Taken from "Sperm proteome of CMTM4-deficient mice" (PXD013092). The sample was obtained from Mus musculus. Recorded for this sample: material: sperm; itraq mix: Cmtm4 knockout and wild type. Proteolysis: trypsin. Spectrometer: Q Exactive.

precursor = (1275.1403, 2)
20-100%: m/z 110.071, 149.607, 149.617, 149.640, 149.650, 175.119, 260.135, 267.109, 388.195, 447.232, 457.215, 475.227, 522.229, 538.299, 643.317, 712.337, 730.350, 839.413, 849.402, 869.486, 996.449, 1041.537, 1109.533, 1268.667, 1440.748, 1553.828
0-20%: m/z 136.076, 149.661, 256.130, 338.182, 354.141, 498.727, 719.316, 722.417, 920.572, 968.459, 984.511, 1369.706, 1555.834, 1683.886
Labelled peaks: 110.071 immonium H, 136.076 immonium Y, 175.119 y1, 256.130 SPA internal, 260.135 b1, 267.109 HE internal, 338.182 y2, 354.141 SHE internal, 388.195 b2, 447.232 a3, 457.215 b3-H2O, 475.227 b3, 522.229 PASHE internal, 538.299 y4, 643.317 b5, 712.337 b6-H2O, 722.417 y6, 730.350 b6, 849.402 b7-H2O, 869.486 y7, 968.459 a8, 984.511 y8, 996.449 b8, 1041.537 y9, 1109.533 b9, 1268.667 y11, 1369.706 y12, 1440.748 y13, 1553.828 y14
Proposed sequence: [+144.1021]-DQSPASHEIATNLGDFAISLYR
P(correct): 0.99
Other contenders: none
PTMs: an iTRAQ 4-plex tag on the N-terminus
Elemental formula: C109[13C]3H173N30[15N]O37
Mass error: -0.8 ppm
Explained intensity: 78%
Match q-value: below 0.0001
Precursor neutral mass: 2548.266 Da